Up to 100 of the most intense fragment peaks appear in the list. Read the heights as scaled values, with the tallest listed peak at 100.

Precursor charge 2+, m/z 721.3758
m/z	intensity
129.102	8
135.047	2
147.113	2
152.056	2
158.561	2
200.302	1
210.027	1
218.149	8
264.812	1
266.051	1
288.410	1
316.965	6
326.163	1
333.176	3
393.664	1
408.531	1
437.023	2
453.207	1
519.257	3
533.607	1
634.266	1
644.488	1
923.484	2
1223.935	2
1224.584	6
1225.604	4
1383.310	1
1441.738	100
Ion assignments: {"147.113": "y1 +K", "218.149": "y2 +A", "333.176": "y3 +D", "519.257": "y4 +W", "923.484": "b9", "1224.584": "b11 +WD", "129.102": "y1-H2O", "1441.738": "precursor"}
Likeliest peptide: AADALRLPDWDAK - 0.90
Monoisotopic mass: 1440.7361 Da | Precursor mass error: +0.6 ppm | Share of listed intensity explained: 79% | Cleavages seen: 4 of 12 | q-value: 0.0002 | Protein match: Energy-dependent translational throttle protein EttA (ettA, P0A9W4) | Organism: Escherichia coli | Order not fixed by the main ion series: A1-D9

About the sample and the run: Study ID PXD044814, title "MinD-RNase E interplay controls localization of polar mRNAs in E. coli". The sample is from Escherichia coli. Conditions of this sample: strain: chi1488 (minicell-producing); material: minicells (cell poles); extract: anti-GFP pull-down of MS2-GFP-bound RNA, on-bead tryptic digest. The peptides come from proteins digested with trypsin. Acquisition was done on Q Exactive Plus. These are deconvoluted peaks, so an ion of higher charge, the precursor included, can appear at its 1+ m/z.